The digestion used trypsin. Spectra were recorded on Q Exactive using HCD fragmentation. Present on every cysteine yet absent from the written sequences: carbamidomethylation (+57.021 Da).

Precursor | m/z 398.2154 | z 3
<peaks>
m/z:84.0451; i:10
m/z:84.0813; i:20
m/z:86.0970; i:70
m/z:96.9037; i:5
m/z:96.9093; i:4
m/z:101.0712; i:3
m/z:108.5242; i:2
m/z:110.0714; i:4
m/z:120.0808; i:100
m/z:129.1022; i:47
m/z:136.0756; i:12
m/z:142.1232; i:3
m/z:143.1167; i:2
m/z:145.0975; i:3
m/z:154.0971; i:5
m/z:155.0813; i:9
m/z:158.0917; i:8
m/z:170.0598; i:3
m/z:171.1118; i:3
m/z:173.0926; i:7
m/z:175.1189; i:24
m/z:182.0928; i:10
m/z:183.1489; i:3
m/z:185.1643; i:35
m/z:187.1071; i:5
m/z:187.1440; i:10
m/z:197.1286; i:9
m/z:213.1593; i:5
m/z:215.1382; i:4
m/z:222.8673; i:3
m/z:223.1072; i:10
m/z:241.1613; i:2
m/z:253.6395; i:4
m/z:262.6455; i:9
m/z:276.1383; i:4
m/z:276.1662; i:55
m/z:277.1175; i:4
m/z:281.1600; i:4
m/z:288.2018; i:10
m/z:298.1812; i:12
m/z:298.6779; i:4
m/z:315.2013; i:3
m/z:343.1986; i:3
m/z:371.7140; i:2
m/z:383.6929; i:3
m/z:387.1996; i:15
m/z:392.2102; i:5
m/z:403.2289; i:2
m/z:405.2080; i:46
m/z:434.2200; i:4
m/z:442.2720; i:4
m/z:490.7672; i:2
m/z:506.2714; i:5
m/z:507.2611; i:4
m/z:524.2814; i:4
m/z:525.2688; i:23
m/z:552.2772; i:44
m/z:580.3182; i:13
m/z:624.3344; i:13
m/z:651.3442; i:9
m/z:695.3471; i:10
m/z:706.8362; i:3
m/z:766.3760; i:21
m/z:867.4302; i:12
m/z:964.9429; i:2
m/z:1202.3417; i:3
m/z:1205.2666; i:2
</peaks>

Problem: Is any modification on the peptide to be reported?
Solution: No reportable modification.

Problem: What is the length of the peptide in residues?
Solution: Residue count: 10.

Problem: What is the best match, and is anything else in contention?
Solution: QAVKDVFETR
Probability correct: 99%

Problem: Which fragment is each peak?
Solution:
- E-H2O immonium, 84.0451
- K-NH3 immonium, 84.0813
- a1, 101.0712
- F immonium, 120.0808
- int. AV-CO, 143.1167
- y1-NH3, 158.0917
- int. AV, 171.1118
- y1, 175.1189
- b2-H2O, 182.0928
- b5-H2O++, 262.6455
- y2, 276.1662
- int. FE, 277.1175
- b3-H2O, 281.1600
- int. VKD, 343.1986
- y6++, 383.6929
- y3-H2O, 387.1996
- precursor-H2O+++, 392.2102
- y3, 405.2080
- b5-H2O, 524.2814
- b5-NH3, 525.2688
- y4, 552.2772
- b6-NH3, 624.3344
- y5, 651.3442
- y6, 766.3760

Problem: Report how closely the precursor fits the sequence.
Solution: Referenced to the computed m/z of 398.2155, the error is -0.3 ppm.

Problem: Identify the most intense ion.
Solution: Ion F immonium is the peak at m/z 120.0808: the immonium ion of phenylalanine.